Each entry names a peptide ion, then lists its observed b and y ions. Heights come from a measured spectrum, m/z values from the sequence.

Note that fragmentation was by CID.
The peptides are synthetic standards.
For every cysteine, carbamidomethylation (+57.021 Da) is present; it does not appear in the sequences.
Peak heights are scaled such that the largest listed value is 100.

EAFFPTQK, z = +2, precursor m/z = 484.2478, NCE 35
mz 201.087 abund 2 <b2>;
mz 310.674 abund 1 <y5^2>;
mz 348.155 abund 2 <b3>;
mz 376.219 abund 1 <y3>;
mz 384.208 abund 5 <y6^2>;
mz 473.272 abund 100 <y4>;
mz 620.340 abund 14 <y5>;
mz 767.409 abund 6 <y6>

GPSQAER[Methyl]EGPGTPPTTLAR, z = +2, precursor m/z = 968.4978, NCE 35
mz 359.240 abund 2 <y3>;
mz 370.172 abund 1 <b4>;
mz 441.209 abund 2 <b5>;
mz 460.288 abund 5 <y4>;
mz 534.296 abund 2 <y11^2>;
mz 540.757 abund 1 <b11^2>;
mz 561.336 abund 2 <y5>;
mz 570.252 abund 2 <b6>;
mz 598.817 abund 4 <y12^2>;
mz 639.807 abund 1 <b13^2>;
mz 658.388 abund 7 <y6>;
mz 683.875 abund 100 <y13^2>;
mz 688.334 abund 3 <b14^2>;
mz 738.857 abund 7 <b15^2>;
mz 740.369 abund 11 <b7>;
mz 748.397 abund 3 <y14^2>;
mz 755.441 abund 90 <y7>;
mz 783.915 abund 8 <y15^2>;
mz 789.381 abund 2 <b16^2>;
mz 845.923 abund 5 <b17^2>;
mz 847.945 abund 11 <y16^2>;
mz 856.489 abund 10 <y8>;
mz 869.411 abund 50 <b8>;
mz 881.442 abund 6 <b18^2>;
mz 891.461 abund 43 <y17^2>;
mz 913.510 abund 7 <y9>;
mz 926.433 abund 15 <b9>;
mz 939.987 abund 2 <y18^2>;
mz 1010.563 abund 33 <y10>;
mz 1023.485 abund 8 <b10>;
mz 1067.584 abund 90 <y11>;
mz 1080.507 abund 10 <b11>;
mz 1181.555 abund 43 <b12>;
mz 1196.627 abund 34 <y12>;
mz 1278.607 abund 2 <b13>;
mz 1366.744 abund 1 <y13>;
mz 1375.660 abund 1 <b14>;
mz 1476.708 abund 3 <b15>;
mz 1577.755 abund 2 <b16>;
mz 1690.839 abund 3 <b17>;
mz 1761.877 abund 21 <b18>

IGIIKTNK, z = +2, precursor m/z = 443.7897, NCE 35
mz 147.113 abund 7 <y1>;
mz 171.113 abund 10 <b2>;
mz 261.156 abund 3 <y2>;
mz 284.197 abund 18 <b3>;
mz 302.195 abund 4 <y5^2>;
mz 313.715 abund 2 <b6^2>;
mz 358.737 abund 57 <y6^2>;
mz 362.203 abund 17 <y3>;
mz 370.737 abund 1 <b7^2>;
mz 387.248 abund 100 <y7^2>;
mz 397.281 abund 6 <b4>;
mz 490.298 abund 23 <y4>;
mz 525.376 abund 2 <b5>;
mz 603.382 abund 53 <y5>;
mz 626.424 abund 5 <b6>;
mz 716.466 abund 15 <y6>;
mz 740.466 abund 10 <b7>;
mz 773.488 abund 21 <y7>

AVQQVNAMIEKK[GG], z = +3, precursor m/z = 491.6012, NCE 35
mz 171.113 abund 17 <b2>;
mz 259.650 abund 2 <y3^2>;
mz 261.156 abund 5 <y1>;
mz 299.171 abund 12 <b3>;
mz 316.192 abund 24 <y4^2>;
mz 381.713 abund 14 <y5^2>;
mz 389.251 abund 10 <y2>;
mz 417.231 abund 10 <y6^2>;
mz 427.230 abund 7 <b4>;
mz 474.253 abund 38 <y7^2>;
mz 518.293 abund 52 <y3>;
mz 523.787 abund 27 <y8^2>;
mz 526.298 abund 13 <b5>;
mz 587.816 abund 48 <y9^2>;
mz 606.824 abund 1 <b11^2>;
mz 631.377 abund 69 <y4>;
mz 640.341 abund 9 <b6>;
mz 651.845 abund 100 <y10^2>;
mz 711.378 abund 44 <b7>;
mz 762.418 abund 12 <y5>;
mz 833.455 abund 4 <y6>;
mz 842.419 abund 19 <b8>;
mz 947.498 abund 2 <y7>

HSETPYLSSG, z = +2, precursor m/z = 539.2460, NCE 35
mz 163.071 abund 10 <y2>;
mz 250.103 abund 32 <y3>;
mz 276.624 abund 2 <b5^2>;
mz 354.141 abund 1 <b3>;
mz 358.156 abund 3 <b6^2>;
mz 363.187 abund 12 <y4>;
mz 414.698 abund 23 <b7^2>;
mz 455.188 abund 20 <b4>;
mz 458.214 abund 40 <b8^2>;
mz 501.730 abund 45 <b9^2>;
mz 552.241 abund 1 <b5>;
mz 623.304 abund 16 <y6>;
mz 715.305 abund 24 <b6>;
mz 724.351 abund 3 <y7>;
mz 828.389 abund 100 <b7>;
mz 853.394 abund 2 <y8>;
mz 915.421 abund 70 <b8>

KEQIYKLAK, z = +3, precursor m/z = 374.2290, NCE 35
mz 129.576 abund 9 <b2^2>;
mz 147.113 abund 12 <y1>;
mz 218.150 abund 7 <y2>;
mz 230.168 abund 5 <y4^2>;
mz 258.145 abund 5 <b2>;
mz 311.700 abund 12 <y5^2>;
mz 331.234 abund 40 <y3>;
mz 386.203 abund 7 <b3>;
mz 432.271 abund 14 <y7^2>;
mz 452.269 abund 5 <b7^2>;
mz 459.329 abund 28 <y4>;
mz 487.787 abund 53 <b8^2>;
mz 496.792 abund 100 <y8^2>;
mz 499.287 abund 16 <b4>;
mz 622.392 abund 12 <y5>;
mz 662.351 abund 7 <b5>;
mz 735.476 abund 5 <y6>

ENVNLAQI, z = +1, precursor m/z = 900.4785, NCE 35
mz 331.198 abund 1 <y3>;
mz 343.161 abund 1 <b3>;
mz 444.282 abund 3 <y4>;
mz 457.204 abund 3 <b4>;
mz 558.325 abund 11 <y5>;
mz 570.288 abund 42 <b5>;
mz 641.325 abund 84 <b6>;
mz 657.393 abund 5 <y6>;
mz 769.384 abund 100 <b7>

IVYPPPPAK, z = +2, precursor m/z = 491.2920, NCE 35
mz 213.160 abund 18 <b2>;
mz 303.684 abund 4 <y6^2>;
mz 376.223 abund 27 <b3>;
mz 385.216 abund 100 <y7^2>;
mz 473.276 abund 2 <b4>;
mz 509.308 abund 6 <y5>;
mz 606.361 abund 51 <y6>;
mz 769.424 abund 43 <y7>

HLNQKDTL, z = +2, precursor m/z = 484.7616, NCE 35
mz 233.150 abund 8 <y2>;
mz 251.150 abund 28 <b2>;
mz 302.669 abund 3 <y5^2>;
mz 311.177 abund 1 <b5^2>;
mz 348.177 abund 4 <y3>;
mz 359.690 abund 9 <y6^2>;
mz 365.193 abund 2 <b3>;
mz 368.690 abund 19 <b6^2>;
mz 416.232 abund 2 <y7^2>;
mz 419.214 abund 56 <b7^2>;
mz 476.271 abund 100 <y4>;
mz 493.252 abund 7 <b4>;
mz 604.330 abund 4 <y5>;
mz 621.347 abund 13 <b5>;
mz 718.373 abund 40 <y6>;
mz 736.374 abund 9 <b6>;
mz 831.457 abund 15 <y7>